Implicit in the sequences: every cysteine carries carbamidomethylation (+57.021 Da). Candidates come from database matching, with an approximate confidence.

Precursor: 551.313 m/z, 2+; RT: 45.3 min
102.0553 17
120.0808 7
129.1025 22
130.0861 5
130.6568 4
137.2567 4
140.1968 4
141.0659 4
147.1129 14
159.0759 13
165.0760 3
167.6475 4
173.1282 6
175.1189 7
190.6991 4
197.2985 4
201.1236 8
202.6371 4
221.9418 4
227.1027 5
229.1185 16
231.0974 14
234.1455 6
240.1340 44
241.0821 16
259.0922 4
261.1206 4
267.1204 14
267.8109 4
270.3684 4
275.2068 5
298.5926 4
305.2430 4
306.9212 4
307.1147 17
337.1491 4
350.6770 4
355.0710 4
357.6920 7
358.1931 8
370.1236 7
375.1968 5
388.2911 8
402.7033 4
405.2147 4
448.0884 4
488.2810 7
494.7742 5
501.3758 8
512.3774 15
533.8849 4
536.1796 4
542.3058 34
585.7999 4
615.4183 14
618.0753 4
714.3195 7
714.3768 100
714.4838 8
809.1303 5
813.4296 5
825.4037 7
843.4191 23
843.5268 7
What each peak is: 147.1129: y(1)+ +K | 275.2068: y(2)+ +K | 388.2911: y(3)+ +L | 501.3758: y(4)+ +I | 615.4183: y(5)+ +N | 714.4838: y(6)+ +V | 843.5268: y(7)+ +E | 259.0922: b(2)+ +EQ(+0.98) | 129.1025: y(1)-H2O+ | 130.0861: y(1)-NH3+ | 241.0821: b(2)-H2O+ | 370.1236: b(3)-H2O+ | 102.0553: a(1)+ | 231.0974: a(2)+ | 542.3058: precursor-H2O++
Interpretation: EQ(+0.98)EVNILKK, 99%
Mods: deamidation on Q2
Explained intensity: 29%
From protein: Myosin-9 (MYH9, P35579)
Location: 1166-1174

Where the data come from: This one is from Homo sapiens. Experimental condition: strain: Kit225; material: T-cells; silac mix: unstimulated (light), IL-2 5 min (medium), IL-15 5 min (heavy); method: triple SILAC, Q Exactive; extract: phosphotyrosine immunoprecipitation. enzyme=trypsin. Note that fragmentation was by HCD.